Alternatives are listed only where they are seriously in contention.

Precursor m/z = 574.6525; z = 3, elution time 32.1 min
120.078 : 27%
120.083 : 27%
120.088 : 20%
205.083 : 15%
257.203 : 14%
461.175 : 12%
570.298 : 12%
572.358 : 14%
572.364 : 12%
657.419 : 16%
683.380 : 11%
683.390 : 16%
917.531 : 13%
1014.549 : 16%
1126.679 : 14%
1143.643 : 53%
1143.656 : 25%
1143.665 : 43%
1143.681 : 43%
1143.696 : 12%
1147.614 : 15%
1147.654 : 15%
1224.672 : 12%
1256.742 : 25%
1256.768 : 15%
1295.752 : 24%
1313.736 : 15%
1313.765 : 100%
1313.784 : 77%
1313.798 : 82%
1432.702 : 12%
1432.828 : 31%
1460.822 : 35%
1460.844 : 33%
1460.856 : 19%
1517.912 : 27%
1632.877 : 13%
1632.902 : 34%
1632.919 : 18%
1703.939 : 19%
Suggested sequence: RLAVRFTALDLGFGDA [0.90]
Modifications: none
Elemental formula: C78H124N22O22
Theoretical neutral mass: 1720.9261 Da
Share of listed intensity explained: 35%
Protein: Low-density lipoprotein receptor-related protein 10 (LRP10, Q7Z4F1)
Location: 231-246
Neutral mass: 1720.936 Da
Order not shown by the fragments: R1-D10
Fragment ions: 205.083 is y2, 1143.665 is b10, 572.358 is b10^2, 1256.742 is b11, 1313.765 is b12, 1460.844 is b13, 1517.912 is b14, 1632.877 is b15, 1126.679 is b10-17, 1295.752 is b12-18, 1432.828 is a13, 120.083 is imm. F

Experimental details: Species: Homo sapiens. Recorded for this sample: run type: fraction series; strain: IHW09090; material: HLA-homozygous B lymphoblastoid cells; medium: RPMI with 15% fetal bovine serum and sodium pyruvate; extract: HLA-DQ-bound peptides (SPVL3 antibody affinity eluate); fraction: RP-HPLC fraction 25. The samples were not digested with a protease. MS/MS acquired on TripleTOF 5600.